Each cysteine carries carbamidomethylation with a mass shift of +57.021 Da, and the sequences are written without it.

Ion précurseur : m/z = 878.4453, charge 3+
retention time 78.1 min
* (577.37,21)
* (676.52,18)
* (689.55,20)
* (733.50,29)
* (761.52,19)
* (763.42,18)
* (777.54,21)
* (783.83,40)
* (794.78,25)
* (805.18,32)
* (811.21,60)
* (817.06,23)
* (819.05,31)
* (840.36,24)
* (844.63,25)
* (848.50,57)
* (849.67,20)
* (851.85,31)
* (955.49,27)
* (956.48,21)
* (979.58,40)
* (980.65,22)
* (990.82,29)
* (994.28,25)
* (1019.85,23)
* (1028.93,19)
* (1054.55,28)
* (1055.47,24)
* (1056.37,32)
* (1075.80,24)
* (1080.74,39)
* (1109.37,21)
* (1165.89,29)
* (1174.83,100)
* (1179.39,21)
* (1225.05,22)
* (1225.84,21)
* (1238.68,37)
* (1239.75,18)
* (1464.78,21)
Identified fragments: y_22²⁺ 1174.83, y_8 848.50, y_22³⁺ 783.83, y_9 979.58, y_10 1080.74, y_12 1238.68, y_16²⁺ 851.85, b_16-H2O²⁺ 819.05, y_7 733.50, y_19²⁺ 994.28, y_15²⁺ 794.78, y_20²⁺ 1075.80, y_23²⁺ 1225.05, y_9 13C 980.65, b_15²⁺ 777.54, b_14-H2O 1464.78, y_5 577.37, b_13-H2O²⁺ 689.55, y_8 13C 849.67, b_20²⁺ 1028.93, y_12 13C 1239.75, y_6 676.52
Plausible peptides:
* LATPTYGDLNHLVSATMS(+27.99)GVTTSLR, probability 85%
* none of these, probability 15%
PTMs: formylation on S18; Chemical formula: C113H185N31O39S; Monoisotopic mass: 2632.3167 Da; Precursor error: -1.0 ppm; Explained intensity: 59%; Bond coverage: 13 of 24; Source protein: Tubulin beta-3 chain (Tubb3, Q9ERD7); Protein positions: 217-241; Neutral mass: 2632.314 Da

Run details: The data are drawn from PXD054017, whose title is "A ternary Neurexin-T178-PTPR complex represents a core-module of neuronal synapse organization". The study covers Mus musculus and Rattus norvegicus. The sample: material: brain membrane fraction; treatment: affinity purification with anti-NRX1-3; method: Orbitrap Elite, CID top10. The sample was digested using trypsin. Peptides were fragmented with CID. Low-resolution MS/MS; allow 0.5 m/z on fragment masses.